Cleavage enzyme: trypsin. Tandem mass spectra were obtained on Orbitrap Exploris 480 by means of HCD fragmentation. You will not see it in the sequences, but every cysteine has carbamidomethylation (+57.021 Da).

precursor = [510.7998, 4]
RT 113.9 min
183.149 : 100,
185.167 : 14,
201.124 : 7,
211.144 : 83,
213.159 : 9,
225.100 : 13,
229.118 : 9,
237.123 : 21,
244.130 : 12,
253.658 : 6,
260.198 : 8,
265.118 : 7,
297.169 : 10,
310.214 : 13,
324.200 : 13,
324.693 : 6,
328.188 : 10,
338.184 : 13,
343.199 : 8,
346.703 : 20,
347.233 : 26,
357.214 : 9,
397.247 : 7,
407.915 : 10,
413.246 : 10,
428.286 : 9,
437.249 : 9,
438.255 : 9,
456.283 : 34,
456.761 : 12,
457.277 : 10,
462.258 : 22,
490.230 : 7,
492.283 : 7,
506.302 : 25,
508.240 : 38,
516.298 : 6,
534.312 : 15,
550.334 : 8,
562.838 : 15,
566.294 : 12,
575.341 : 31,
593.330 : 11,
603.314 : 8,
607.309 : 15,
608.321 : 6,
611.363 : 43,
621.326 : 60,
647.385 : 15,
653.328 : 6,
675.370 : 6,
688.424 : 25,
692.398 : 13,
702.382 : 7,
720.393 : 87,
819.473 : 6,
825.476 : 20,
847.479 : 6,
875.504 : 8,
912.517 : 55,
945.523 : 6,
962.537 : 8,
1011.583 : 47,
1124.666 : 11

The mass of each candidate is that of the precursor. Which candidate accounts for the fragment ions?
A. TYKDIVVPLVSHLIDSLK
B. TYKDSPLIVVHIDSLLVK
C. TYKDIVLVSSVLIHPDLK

Candidate A. b and y ions with a match: 21 for A, 2 for B and 5 for C.

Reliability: 0.99
Matched peaks:
260.198,y2 +LK
347.233,y3 +S
462.258,y4 +D
575.341,y5 +I
688.424,y6 +L
825.476,y7 +H
413.246,y7++
912.517,y8 +S
456.761,y8++
1011.583,y9 +V
506.302,y9++
1124.666,y10 +L
562.838,y10++
611.363,y11++ +P
407.915,y11+++
265.118,b2 +TY
508.240,b4 +KD
621.326,b5 +I
720.393,b6 +V
819.473,b7 +V
847.479,b15++
490.230,b4-H2O
603.314,b5-H2O
702.382,b6-H2O
237.123,a2
593.330,a5
692.398,a6
183.149,int PL-CO
185.167,int IV-CO
201.124,int SL
211.144,int PL
213.159,int IV
225.100,int SH
229.118,int DI
244.130,int KD
310.214,int VPL
328.188,int DIV
338.184,int SHL
357.214,int KDI
397.247,int PLVS
437.249,int LVSH
456.283,int KDIV
647.385,int PLVSHL